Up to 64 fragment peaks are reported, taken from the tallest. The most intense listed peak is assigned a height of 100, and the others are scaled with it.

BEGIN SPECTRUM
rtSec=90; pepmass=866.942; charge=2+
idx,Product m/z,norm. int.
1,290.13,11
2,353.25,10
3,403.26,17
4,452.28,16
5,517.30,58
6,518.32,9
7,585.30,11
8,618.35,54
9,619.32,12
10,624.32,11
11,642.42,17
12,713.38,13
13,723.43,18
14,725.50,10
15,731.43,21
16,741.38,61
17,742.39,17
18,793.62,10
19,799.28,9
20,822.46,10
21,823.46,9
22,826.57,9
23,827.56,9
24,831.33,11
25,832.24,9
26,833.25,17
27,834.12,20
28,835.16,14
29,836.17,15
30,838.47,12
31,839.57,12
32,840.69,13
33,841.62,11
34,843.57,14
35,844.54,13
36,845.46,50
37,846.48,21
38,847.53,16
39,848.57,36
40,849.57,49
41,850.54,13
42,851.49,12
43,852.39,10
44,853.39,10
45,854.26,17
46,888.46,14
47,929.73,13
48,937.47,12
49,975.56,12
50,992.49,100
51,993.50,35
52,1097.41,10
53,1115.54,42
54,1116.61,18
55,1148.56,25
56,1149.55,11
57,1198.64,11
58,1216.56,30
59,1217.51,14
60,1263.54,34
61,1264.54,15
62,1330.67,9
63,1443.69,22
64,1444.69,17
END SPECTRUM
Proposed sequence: (ac)-AGLSVDGVFNLTNIDR (confidence 0.85)
Molecular formula: C75H121N21O26; Intensity explained: 66%; Bonds covered: 11 of 15; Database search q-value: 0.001; Precursor neutral mass: 1731.869 Da
Fragment matches:
290.13	y2
353.25	b4-H2O
403.26	y3
452.28	b5-H2O
517.30	y4
518.32	y4 iso1
585.30	b6
618.35	y5
619.32	y5 iso1
624.32	b7-H2O
642.42	b7
713.38	y6-H2O or a8
723.43	b8-H2O
725.50	y13^2+
731.43	y6
741.38	b8
742.39	b8 iso1
845.46	y7
846.48	y7 iso1
888.46	b9
992.49	y8
993.50	y8 iso1
1115.54	b11
1116.61	b11 iso1
1148.56	y10
1149.55	y10 iso1
1198.64	b12-H2O
1216.56	b12
1217.51	b12 iso1
1263.54	y11
1264.54	y11 iso1
1330.67	b13
1443.69	b14
1444.69	b14 iso1

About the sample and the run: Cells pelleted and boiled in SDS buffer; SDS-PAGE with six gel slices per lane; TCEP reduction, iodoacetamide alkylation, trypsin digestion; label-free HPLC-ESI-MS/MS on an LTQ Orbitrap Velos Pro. Digestion protease: trypsin. Mass spectrometer used: LTQ Orbitrap Velos. Fragment m/z values are accurate only to about 0.5.